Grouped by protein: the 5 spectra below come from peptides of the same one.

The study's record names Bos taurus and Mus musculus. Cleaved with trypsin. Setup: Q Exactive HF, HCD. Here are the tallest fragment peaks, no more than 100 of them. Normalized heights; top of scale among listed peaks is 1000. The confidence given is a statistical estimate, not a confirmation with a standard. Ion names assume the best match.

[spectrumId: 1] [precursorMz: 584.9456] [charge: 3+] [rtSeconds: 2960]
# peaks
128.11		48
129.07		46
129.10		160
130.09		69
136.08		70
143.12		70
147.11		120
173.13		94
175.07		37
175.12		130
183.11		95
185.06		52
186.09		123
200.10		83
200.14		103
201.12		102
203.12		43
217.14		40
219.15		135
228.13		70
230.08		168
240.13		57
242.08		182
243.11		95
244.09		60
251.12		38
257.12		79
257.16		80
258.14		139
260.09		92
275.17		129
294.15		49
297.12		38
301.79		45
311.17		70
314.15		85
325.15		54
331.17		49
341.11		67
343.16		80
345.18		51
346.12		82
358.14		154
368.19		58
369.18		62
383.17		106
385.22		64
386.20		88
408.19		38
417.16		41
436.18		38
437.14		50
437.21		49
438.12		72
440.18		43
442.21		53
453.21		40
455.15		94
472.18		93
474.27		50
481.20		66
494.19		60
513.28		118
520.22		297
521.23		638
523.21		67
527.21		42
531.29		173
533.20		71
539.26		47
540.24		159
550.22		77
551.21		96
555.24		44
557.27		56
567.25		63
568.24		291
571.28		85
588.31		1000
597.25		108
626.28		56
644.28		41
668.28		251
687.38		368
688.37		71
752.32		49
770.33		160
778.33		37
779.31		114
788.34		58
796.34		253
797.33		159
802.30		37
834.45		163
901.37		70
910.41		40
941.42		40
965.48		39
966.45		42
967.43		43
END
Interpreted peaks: y1 +K (147.11), y2 +Q (275.17), y4 +AQ (474.27), y5 +G (531.29), y6 +G (588.31), y7 +V (687.38), y8 +F (834.45), y9 +M (965.48), b2 +VT (201.12), b7 (644.28), b9 +GS (788.34), y1-H2O (129.10), y1-NH3 (130.09), y2-H2O (257.16), y2-NH3 (258.14), y3-H2O (385.22), y3-NH3 (386.20), y6-NH3 (571.28), b2-H2O (183.11), b6-H2O (555.24), b7-H2O (626.28), b9-H2O (770.33), b10-H2O (901.37), a2 (173.13), int GAG (186.09), int AGA (200.10), int DAG (244.09), int GAQ (257.12), int GGAQ (314.15), int TED (346.12), int TEDA (417.16)
Match: VTEDAGAGSMFVGGAQQK
Match confidence: confident

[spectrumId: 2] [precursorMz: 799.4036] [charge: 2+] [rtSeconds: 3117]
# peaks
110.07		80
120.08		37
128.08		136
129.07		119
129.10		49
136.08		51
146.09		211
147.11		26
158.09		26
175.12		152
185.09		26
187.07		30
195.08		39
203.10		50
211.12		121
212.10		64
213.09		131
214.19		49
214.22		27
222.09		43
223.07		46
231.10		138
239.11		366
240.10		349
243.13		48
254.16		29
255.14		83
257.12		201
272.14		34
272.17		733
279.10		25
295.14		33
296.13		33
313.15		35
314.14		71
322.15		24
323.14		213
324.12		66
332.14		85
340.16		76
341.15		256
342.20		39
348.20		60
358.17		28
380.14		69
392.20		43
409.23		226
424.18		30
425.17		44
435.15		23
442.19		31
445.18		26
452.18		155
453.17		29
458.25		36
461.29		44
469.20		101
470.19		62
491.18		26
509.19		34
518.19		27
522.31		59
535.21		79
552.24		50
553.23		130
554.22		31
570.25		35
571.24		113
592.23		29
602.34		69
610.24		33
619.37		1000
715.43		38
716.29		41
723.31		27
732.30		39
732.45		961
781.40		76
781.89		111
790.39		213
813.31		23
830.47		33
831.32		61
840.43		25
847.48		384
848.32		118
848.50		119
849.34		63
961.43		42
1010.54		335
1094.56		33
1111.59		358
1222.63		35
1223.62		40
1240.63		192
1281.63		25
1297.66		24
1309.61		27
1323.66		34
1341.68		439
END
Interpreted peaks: y1 +R (175.12), y2 +P (272.17), y3 +H (409.23), y4 +L (522.31), y5 +P (619.37), y6 +L (732.45), y7 +D (847.48), y8 +Y (1010.54), y9 +T (1111.59), y10 +E (1240.63), y11 +T (1341.68), b2 +QQ (257.12), b3 +T (358.17), y1-NH3 (158.09), y2-H2O (254.16), y2-NH3 (255.14), y3-NH3 (392.20), y5-NH3 (602.34), y6-NH3 (715.43), y9-NH3 (1094.56), y10-H2O (1222.63), y11-H2O (1323.66), b2-H2O (239.11), b2-NH3 (240.10), b3-H2O (340.16), b3-NH3 (341.15), b4-H2O (469.20), b4-NH3 (470.19), b5-H2O (570.25), b5-NH3 (571.24), b8-H2O (961.43), b11-NH3 (1309.61), prec-H2O(2+) (790.39), int TE-CO (203.10), int TE-H2O (213.09), int TE (231.10), int YD (279.10), int TET-H2O (314.14), int TET (332.14), int PLH (348.20), int TYD (380.14), int LPLH (461.29), imm(H) (110.07), imm(Y) (136.08)
Match: QQTETYDLPLHPR
Match confidence: confident

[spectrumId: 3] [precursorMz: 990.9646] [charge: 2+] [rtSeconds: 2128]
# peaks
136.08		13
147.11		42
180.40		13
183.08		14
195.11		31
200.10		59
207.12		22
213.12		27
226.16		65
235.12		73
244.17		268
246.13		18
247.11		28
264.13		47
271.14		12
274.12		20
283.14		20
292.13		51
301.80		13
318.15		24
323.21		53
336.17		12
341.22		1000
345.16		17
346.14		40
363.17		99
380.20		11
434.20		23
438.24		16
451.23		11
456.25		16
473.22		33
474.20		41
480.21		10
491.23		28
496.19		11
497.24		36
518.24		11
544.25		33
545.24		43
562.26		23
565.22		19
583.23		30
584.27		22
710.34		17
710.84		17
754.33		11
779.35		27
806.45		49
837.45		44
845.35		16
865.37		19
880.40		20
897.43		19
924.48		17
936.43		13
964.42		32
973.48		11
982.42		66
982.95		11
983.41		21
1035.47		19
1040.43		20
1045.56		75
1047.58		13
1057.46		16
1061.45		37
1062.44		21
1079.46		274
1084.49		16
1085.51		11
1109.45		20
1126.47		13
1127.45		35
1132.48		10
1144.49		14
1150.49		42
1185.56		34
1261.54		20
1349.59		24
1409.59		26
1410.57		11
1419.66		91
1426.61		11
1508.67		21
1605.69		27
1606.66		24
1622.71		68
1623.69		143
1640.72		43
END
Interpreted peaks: y1 +K (147.11), y2 +P (244.17), y3 +P (341.22), y4 +D (456.25), y8 (837.45), y9 +S (924.48), y11 +TC[Carbamidomethyl] (1185.56), y13 +PH (1419.66), y13(2+) (710.34), b2 +QY (292.13), b3 +A (363.17), b4 +Q (491.23), b5 +A (562.26), b8 +PHT (897.43), b9 +C[Carbamidomethyl] (1057.46), b10 +S (1144.49), b13 +PGQ (1426.61), b15 +VD (1640.72), y2-H2O (226.16), y3-H2O (323.21), y4-H2O (438.24), b2-H2O (274.12), b3-H2O (345.16), b3-NH3 (346.14), b4-H2O (473.22), b4-NH3 (474.20), b5-H2O (544.25), b5-NH3 (545.24), b7-NH3 (779.35), b8-NH3 (880.40), b9-NH3 (1040.43), b10-H2O (1126.47), b10-NH3 (1127.45), b13-NH3 (1409.59), b14-NH3 (1508.67), b15-H2O (1622.71), b15-NH3 (1623.69), a2 (264.13), int PP (195.11), int AQ (200.10), int PH-CO (207.12), int PH (235.12), int AQA (271.14), int PGQ (283.14), int PHT (336.17), int YAQA (434.20), int PGQVD (497.24), int PHTC[Carbamidomethyl]S (583.23), imm(Y) (136.08), y13(2+) 13C (710.84)
Match: QYAQAPHTC[Carbamidomethyl]SPGQVDPPK
Match confidence: confident

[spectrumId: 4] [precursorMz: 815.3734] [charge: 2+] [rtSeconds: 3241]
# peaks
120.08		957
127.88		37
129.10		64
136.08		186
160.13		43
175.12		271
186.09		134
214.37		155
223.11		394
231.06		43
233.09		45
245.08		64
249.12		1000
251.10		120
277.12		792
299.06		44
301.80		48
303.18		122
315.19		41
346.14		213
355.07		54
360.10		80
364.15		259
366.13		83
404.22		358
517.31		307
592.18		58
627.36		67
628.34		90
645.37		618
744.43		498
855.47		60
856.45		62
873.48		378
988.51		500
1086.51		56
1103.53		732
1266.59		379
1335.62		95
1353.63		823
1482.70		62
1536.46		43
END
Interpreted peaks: y1 +R (175.12), y2 +Q (303.18), y3 +T (404.22), y4 +L (517.31), y5 +Q (645.37), y6 +V (744.43), y7 +E (873.48), y8 +D (988.51), y9 +D (1103.53), y10 +Y (1266.59), y11 +S (1353.63), b2 +FE (277.12), b3 +S (364.15), y5-H2O (627.36), y5-NH3 (628.34), y7-H2O (855.47), y7-NH3 (856.45), y9-NH3 (1086.51), y11-H2O (1335.62), b3-H2O (346.14), a2 (249.12), int SY-CO (223.11), int SY-H2O (233.09), int DE (245.08), int SY (251.10), int DDE (360.10), int SYD (366.13), imm(F) (120.08), imm(Y) (136.08)
Match: FESYDDEVQLTQR
Match confidence: confident

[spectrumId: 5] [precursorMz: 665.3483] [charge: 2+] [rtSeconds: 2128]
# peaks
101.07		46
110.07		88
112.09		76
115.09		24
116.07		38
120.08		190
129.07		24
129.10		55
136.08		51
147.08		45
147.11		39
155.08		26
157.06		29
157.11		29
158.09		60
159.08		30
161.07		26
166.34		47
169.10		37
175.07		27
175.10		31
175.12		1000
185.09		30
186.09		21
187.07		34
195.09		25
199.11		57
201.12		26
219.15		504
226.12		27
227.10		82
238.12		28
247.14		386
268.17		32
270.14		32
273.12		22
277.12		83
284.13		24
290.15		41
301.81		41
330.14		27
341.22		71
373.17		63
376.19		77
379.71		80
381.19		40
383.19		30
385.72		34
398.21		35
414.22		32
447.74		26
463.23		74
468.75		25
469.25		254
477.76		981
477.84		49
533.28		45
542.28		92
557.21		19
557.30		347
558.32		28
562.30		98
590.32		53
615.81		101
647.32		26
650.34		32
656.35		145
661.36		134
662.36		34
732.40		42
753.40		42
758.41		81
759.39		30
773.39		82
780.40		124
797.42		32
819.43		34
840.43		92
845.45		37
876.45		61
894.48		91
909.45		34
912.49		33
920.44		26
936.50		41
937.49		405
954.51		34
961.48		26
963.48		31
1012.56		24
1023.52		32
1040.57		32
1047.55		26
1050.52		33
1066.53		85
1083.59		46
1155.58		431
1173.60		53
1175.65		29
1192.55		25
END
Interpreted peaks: y1 +R (175.12), y2 +D (290.15), y5 +PAV (557.30), y7(2+) +GR (385.72), y9 +PS (954.51), y9(2+) (477.76), y10(2+) +E (542.28), y11(2+) +F (615.81), b2 +VF (247.14), b3 +E (376.19), b7 (773.39), b11 (1155.58), y1-H2O (157.11), y1-NH3 (158.09), y2-NH3 (273.12), y7-NH3 (753.40), y8-NH3 (840.43), y9-H2O (936.50), y9-NH3 (937.49), y9-H2O(2+) (468.75), y9-NH3(2+) (469.25), y10-NH3 (1066.53), y10-H2O(2+) (533.28), b10-NH3 (1023.52), a2 (219.15), prec-H2O(2+) (656.35), int PA (169.10), int PS (185.09), int EP-CO (199.11), int EP (227.10), int PAV (268.17), int FE (277.12), int PAVD (383.19), int PSGR (398.21), imm(R-NH3) (112.09), imm(F) (120.08)
Match: VFEPSGRPAVDR
Match confidence: confident

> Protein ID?
Retinal-specific phospholipid-transporting ATPase ABCA4 (Abca4, O35600, Mus musculus).